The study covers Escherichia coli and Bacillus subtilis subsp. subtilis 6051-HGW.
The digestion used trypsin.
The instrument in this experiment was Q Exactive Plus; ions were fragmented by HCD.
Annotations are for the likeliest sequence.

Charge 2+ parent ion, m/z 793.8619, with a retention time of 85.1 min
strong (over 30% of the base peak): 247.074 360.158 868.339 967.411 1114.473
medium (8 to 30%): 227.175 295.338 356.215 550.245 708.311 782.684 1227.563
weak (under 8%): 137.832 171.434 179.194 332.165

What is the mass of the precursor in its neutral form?
Applying (m/z − 1.00728) × 2 yields 1585.709 Da.

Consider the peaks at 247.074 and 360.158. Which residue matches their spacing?
A gap of 113.084 fits leucine or isoleucine (L/I), residue mass 113.084.

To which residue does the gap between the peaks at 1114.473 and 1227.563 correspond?
With a residue mass of 113.084, leucine or isoleucine (L/I) matches the gap of 113.090.

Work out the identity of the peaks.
{"y4": 550.25, "y6 +TG": 708.31, "y7 +C(cam)": 868.34, "y8 +V": 967.41, "y9 +F": 1114.47, "y10 +I": 1227.56, "b2 +MD": 247.07, "b3 +I": 360.16, "a3": 332.17, "int II": 227.18}

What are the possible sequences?
MDIIFVC(cam)TGNTC(cam)R [99%]

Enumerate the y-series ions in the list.
y4, y6, y7, y8, y9 and y10.